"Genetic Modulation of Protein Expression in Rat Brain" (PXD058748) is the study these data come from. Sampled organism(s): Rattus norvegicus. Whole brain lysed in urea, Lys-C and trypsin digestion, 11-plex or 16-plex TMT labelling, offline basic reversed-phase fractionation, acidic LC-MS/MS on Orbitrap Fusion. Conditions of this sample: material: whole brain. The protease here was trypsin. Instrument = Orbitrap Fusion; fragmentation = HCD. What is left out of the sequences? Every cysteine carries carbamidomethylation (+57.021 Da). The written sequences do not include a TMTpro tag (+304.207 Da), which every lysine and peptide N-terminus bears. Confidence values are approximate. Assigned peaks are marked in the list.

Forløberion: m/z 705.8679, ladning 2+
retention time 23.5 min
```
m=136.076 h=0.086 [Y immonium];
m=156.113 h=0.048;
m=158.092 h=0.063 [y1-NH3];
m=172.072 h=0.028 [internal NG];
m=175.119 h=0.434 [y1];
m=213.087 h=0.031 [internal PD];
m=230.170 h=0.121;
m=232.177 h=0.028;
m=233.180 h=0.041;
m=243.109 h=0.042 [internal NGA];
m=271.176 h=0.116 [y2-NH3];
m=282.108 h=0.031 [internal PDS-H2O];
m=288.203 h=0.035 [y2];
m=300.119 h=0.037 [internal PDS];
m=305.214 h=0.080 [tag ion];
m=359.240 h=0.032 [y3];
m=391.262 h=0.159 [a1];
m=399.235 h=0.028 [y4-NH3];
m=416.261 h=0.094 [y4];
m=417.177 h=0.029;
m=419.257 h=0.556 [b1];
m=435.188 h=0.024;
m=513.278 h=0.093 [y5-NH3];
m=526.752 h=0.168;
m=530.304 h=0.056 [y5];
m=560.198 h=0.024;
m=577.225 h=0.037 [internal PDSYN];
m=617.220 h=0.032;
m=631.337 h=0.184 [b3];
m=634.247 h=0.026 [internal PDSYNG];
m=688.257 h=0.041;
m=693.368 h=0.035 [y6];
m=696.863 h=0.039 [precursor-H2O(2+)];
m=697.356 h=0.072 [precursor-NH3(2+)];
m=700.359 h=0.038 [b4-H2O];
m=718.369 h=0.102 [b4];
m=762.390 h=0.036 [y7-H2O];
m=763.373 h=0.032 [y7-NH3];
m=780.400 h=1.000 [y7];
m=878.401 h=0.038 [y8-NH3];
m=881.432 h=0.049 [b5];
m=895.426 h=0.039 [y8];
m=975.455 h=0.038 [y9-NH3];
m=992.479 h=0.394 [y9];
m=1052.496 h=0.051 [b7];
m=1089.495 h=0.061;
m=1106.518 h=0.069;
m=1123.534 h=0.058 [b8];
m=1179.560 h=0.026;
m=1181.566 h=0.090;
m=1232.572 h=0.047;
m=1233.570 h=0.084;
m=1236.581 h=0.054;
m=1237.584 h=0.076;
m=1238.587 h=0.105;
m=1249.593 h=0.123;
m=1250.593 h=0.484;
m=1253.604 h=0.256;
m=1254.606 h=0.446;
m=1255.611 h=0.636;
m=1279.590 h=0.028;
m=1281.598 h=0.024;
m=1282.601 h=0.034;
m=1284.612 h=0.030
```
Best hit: NPDSYNGAIR
Estimated probability: 0.99
Molecular formula: C54[13C]7H96N16[15N]2O20
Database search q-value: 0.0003
Precursor neutral mass: 1409.721 Da